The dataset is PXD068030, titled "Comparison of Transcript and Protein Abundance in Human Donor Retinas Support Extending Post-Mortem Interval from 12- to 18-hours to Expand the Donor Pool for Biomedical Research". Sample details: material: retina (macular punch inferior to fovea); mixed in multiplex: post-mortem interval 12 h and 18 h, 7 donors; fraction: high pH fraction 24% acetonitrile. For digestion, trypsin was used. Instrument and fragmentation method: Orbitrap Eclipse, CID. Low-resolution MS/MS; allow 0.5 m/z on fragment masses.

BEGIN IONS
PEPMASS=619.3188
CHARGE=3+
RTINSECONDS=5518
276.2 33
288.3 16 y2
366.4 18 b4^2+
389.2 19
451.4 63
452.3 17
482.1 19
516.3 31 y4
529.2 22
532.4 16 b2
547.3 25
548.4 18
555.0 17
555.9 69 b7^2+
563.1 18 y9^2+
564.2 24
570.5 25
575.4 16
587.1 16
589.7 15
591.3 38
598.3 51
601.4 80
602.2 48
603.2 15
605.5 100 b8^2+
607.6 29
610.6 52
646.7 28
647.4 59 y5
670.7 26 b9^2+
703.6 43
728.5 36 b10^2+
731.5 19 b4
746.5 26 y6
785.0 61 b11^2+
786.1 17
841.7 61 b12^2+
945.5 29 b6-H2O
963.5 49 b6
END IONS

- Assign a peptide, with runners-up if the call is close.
  (tmtpro)-VQQACEM(ox)VMDILR
ID confidence: 99%
Other possibilities: none

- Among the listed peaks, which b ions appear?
  b2, b4, b6, b7, b8, b9, b10, b11 and b12.